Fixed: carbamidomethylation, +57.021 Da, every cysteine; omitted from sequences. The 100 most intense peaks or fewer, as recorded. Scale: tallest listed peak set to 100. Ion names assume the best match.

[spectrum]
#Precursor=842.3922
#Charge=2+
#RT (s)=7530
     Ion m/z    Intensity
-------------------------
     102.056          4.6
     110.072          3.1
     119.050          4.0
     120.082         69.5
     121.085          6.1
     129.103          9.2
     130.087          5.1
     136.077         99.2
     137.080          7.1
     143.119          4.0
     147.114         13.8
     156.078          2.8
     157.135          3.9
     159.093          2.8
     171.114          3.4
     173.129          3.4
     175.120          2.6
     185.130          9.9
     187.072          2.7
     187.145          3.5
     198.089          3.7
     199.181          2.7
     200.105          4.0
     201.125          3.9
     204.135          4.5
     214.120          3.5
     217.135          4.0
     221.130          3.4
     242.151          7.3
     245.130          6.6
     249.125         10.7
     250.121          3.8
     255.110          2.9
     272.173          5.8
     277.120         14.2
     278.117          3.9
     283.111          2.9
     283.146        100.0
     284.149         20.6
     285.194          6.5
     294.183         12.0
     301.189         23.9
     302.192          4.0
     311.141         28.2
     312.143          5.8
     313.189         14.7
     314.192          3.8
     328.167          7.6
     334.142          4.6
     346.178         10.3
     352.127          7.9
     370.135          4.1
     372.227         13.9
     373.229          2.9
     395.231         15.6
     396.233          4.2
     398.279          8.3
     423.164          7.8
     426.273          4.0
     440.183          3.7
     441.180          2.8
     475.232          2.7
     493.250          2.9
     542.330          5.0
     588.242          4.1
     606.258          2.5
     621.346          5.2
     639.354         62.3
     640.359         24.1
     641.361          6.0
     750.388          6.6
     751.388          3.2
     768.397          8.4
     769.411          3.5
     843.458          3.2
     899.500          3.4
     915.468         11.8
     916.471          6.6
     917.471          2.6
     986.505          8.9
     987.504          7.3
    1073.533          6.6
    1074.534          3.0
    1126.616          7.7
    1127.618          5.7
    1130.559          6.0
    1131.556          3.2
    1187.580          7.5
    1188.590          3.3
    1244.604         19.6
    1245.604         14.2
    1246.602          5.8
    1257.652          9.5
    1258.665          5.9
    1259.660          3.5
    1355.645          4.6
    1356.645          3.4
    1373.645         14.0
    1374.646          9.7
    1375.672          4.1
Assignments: 102.056 Imm-E | 120.082 Imm-F | 121.085 Imm-F isotope | 129.103 y1-H2O | 130.087 y1-NH3 | 136.077 Imm-Y | 137.080 Imm-Y isotope | 147.114 y1 | 187.072 internal EG | 217.135 internal PF-CO | 221.130 internal FT-CO | 245.130 internal PF | 249.125 internal FT | 277.120 internal FE | 283.146 a2 | 284.149 a2 isotope | 294.183 y2 | 311.141 b2 | 312.143 b2 isotope | 328.167 internal PFT-H2O | 334.142 internal FEG | 346.178 internal PFT | 395.231 y3 | 396.233 y3 isotope | 440.183 b3 | 493.250 internal PFTF | 621.346 y5-H2O | 639.354 y5 | 640.359 y5 isotope | 641.361 y5 2nd isotope | 750.388 y6-H2O | 751.388 y6-H2O isotope | 768.397 y6 | 915.468 y7 | 916.471 y7 isotope | 917.471 y7 2nd isotope | 986.505 y8 | 987.504 y8 isotope | 1073.533 y9 | 1074.534 y9 isotope | 1130.559 y10 | 1131.556 y10 isotope | 1187.580 y11 | 1188.590 y11 isotope | 1244.604 y12 | 1245.604 y12 isotope | 1246.602 y12 2nd isotope | 1355.645 y13-H2O | 1356.645 y13-H2O isotope | 1373.645 y13 | 1374.646 y13 isotope
Putative IDs:
- YFEGGGSAFEPFTFK (prob. 99%)
Chemical formula: C82H106N16O23 | Calculated mass: 1682.7617 Da | Precursor mass error: +4.9 ppm | Intensity explained: 74% | Bonds covered: 12 of 14 | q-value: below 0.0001 | Organism: Candida albicans
Further peaks fit a co-eluting peptide: LAAGIMGGIDELGIAPGK (2+, m/z 841.96): 185.130 b2 | 204.135 y2 | 301.189 y3 | 313.189 b4 | 372.227 y4 | 426.273 b5 | 542.330 y6 | 1126.616 y12 | 1257.652 y13

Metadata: In terms of species, the sample is from Candida albicans. Sample conditions: material: isolated mitochondria; extract: FASP trypsin digest. Protease for the digest: trypsin. Fragmentation: HCD; instrument: LTQ Orbitrap Elite.